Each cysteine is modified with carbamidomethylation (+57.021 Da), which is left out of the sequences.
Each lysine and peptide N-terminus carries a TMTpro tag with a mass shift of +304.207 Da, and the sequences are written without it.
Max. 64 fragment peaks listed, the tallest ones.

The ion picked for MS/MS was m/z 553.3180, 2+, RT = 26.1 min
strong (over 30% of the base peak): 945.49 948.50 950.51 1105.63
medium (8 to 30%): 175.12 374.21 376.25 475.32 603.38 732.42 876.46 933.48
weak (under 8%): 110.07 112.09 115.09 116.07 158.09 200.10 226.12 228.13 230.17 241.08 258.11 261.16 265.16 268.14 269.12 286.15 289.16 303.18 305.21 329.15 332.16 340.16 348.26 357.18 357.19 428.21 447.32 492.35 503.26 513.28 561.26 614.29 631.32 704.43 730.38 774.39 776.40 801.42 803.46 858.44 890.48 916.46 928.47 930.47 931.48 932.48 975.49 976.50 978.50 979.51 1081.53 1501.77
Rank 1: AVQEAQR 99%
PTMs: only the fixed ones
Calculated monoisotopic mass: 1104.6212 Da
Matched intensity: 35%
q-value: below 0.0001
Protein: Collagen alpha-1(VI) chain (Col6a1, Q04857)
Protein positions: 955-961
Residues the ladder does not order: none
Peak assignments: p 1105.63 | y1 175.12 | y3 374.21 | b2 475.32 | b1 376.25 | b4 732.42 | b3 603.38 | y2-NH3 286.15 | y2 303.18 | b5 803.46 | y1-NH3 158.09 | y6 730.38 | whole tag 305.21 | int. QEA 329.15 | y5 631.32 | y4 503.26 | a1 348.26 | a4 704.43 | y3-NH3 357.19 | y5-NH3 614.29 | int. VQE 357.18 | imm(R-NH3) 112.09 | a2 447.32 | int. VQEA 428.21

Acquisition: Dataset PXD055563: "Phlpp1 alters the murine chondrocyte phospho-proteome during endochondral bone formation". The sample was obtained from Mus musculus. Protease used: trypsin. MS instrument: Orbitrap Fusion Lumos.